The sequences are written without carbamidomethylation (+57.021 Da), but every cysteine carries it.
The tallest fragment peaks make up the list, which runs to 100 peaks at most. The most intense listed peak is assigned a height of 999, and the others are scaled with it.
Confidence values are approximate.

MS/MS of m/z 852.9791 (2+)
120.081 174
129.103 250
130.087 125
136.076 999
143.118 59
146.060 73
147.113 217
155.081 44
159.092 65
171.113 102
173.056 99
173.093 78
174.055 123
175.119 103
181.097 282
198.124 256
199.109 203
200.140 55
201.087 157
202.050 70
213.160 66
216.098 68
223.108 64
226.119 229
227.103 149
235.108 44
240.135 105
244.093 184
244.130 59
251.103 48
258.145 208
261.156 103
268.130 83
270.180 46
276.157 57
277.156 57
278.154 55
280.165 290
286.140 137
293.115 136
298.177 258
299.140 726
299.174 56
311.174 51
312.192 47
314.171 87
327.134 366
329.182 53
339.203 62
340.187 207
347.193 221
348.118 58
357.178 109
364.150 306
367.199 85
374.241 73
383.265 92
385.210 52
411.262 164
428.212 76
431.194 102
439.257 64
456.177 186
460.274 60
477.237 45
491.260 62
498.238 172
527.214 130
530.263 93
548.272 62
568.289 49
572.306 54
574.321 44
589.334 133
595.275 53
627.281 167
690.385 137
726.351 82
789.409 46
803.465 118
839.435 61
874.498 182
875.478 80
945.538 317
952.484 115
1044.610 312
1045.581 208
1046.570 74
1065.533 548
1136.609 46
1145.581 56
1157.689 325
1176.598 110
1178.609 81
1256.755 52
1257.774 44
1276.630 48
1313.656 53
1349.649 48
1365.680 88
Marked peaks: 129.103 [y1-H2O]; 130.087 [y1-NH3]; 136.076 [imm. Y]; 147.113 [y1]; 223.108 [a2]; 244.130 [y2-NH3]; 251.103 [b2]; 261.156 [y2]; 268.130 [internal SPT-H2O]; 280.165 [internal PTV-H2O]; 286.140 [internal SPT]; 298.177 [internal PTV]; 311.174 [internal SQI-H2O]; 329.182 [internal SQI]; 374.241 [y3]; 383.265 [internal VIVA]; 385.210 [internal SPTV]; 411.262 [internal PTVI]; 431.194 [b4-H2O]; 530.263 [b5-H2O]; 548.272 [b5]; 572.306 [y5-NH3]; 589.334 [y5]; 690.385 [y6]; 803.465 [y7]; 874.498 [y8]; 945.538 [y9]; 1044.610 [y10]; 1157.689 [y11]; 1256.755 [y12]
Suggested sequence: YSPTVIVAAITSQINK
Estimated confidence: very high, 99%
Mods: none
Calculated monoisotopic mass: 1703.9458 Da
Intensity explained: 37%
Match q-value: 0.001
Order not shown by the fragments: Y1-S2, P3-T4, S12-Q13

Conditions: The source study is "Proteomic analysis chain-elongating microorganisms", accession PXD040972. Sample conditions: organism: Clostridium kluyveri-dominated enrichment culture; material: cell pellet; medium: mineral medium. Protease: trypsin. MS instrument: Q Exactive | fragmentation: HCD.